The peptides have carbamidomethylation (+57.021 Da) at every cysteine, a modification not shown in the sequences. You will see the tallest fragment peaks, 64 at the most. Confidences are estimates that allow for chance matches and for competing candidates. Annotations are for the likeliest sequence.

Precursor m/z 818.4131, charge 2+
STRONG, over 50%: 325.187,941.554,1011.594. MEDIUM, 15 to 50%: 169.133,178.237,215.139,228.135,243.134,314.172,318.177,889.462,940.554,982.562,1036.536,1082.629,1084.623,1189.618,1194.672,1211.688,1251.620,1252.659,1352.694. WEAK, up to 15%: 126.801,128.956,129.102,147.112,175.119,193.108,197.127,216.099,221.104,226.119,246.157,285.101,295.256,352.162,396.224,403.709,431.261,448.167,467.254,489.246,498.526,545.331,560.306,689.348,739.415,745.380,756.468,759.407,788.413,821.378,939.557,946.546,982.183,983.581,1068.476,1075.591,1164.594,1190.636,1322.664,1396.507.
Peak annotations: 147.112 y1 | 318.177 y3 | 431.261 y4 | 560.306 y5 | 689.348 y6 | 788.413 y7 | 889.462 y8 | 1036.536 y9 | 1164.594 y11 | 1251.620 y12 | 1322.664 y13 | 243.134 b2 | 314.172 b3 | 129.102 y1-H2O | 215.139 a2 | 216.099 ASG internal
Putative peptide: LEAASGAFTVEEIGNK
Confidence in the match: 99%
Explained intensity: 27% | Backbone bonds with an ion: 12 of 15 | Measured neutral mass: 1634.812 Da | Order not shown by the fragments: L1-E2, G6-A7, G14-N15

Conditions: Species in the dataset: Spodoptera frugiperda and Trichoplusia ni. Digested with trypsin. These are deconvoluted peaks, so an ion of higher charge, the precursor included, can appear at its 1+ m/z.